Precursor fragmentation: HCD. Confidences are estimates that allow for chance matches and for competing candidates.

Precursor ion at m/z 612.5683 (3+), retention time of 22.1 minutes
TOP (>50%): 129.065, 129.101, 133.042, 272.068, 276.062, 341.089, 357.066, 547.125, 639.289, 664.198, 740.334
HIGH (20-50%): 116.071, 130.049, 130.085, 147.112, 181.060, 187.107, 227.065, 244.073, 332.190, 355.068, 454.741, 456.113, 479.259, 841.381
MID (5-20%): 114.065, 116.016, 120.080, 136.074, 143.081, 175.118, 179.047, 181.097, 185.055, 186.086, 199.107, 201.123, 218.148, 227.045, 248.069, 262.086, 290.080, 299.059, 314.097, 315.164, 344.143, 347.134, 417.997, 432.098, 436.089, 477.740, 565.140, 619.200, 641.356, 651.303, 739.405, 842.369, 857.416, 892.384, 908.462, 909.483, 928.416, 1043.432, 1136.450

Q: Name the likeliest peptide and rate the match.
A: EC(cam)C(cam)DVEDSTTC(cam)FNAK - 99%

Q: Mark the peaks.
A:
mz,ion
147.112,y1
218.148,y2
332.190,y3
479.259,y4
639.289,y5
740.334,y6
841.381,y7
928.416,y8
1043.432,y9
290.080,b2
565.140,b4
664.198,b5
129.101,y1-18
130.085,y1-17
201.123,y2-17
315.164,y3-17
272.068,b2-18
432.098,b3-18
547.125,b4-18
262.086,a2
344.143,int DVE
436.089,int C(cam)C(cam)D
120.080,F immonium
133.042,C(cam) immonium